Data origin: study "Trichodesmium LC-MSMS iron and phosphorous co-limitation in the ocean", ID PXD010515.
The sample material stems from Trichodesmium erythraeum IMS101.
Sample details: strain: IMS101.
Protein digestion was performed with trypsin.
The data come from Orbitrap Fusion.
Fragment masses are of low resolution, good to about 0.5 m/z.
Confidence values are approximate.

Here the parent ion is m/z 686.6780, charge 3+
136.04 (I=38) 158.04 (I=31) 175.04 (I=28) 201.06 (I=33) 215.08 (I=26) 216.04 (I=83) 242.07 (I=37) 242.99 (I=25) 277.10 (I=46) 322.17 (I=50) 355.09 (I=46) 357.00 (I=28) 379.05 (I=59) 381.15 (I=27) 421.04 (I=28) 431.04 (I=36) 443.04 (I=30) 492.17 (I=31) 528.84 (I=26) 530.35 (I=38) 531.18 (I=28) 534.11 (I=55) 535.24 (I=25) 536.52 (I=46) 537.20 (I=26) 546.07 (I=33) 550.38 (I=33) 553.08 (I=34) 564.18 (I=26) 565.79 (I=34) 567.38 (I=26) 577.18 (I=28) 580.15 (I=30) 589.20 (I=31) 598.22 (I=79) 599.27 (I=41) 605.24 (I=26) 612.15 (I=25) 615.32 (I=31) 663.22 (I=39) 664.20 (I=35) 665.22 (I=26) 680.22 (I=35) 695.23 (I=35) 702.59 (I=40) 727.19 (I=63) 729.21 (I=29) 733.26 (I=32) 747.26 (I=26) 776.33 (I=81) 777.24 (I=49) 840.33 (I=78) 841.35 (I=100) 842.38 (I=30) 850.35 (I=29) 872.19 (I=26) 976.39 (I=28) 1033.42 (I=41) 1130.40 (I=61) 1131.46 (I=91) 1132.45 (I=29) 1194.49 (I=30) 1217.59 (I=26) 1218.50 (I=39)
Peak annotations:
- immonium Y, 136.04
- y1+, 175.04
- b2+, 216.04
- y2+, 322.17
- b3+, 379.05
- b4+, 492.17
- b11++, 553.08
- y4-H2O+, 580.15
- y4+, 598.22
- y4+ isotope, 599.27
- y5+, 727.19
- y6+, 840.33
- y10+, 1194.49
- b12+, 1218.50
Rank 1: SQYIATLSPGSILEM(ox)EFR
How sure: very high
Alternatives: none found
Mods: oxidation on M15
Elemental formula: C91H144N22O30S
Monoisotopic mass: 2057.0139 Da
Backbone bonds with an ion: 10 of 17
Protein: DNA-directed RNA polymerase subunit alpha (rpoA, Q110D1)
Observed mass: 2057.012 Da
Order not fixed by the main ion series: S1-Q2, A5-S8, P9-S11, M15-E16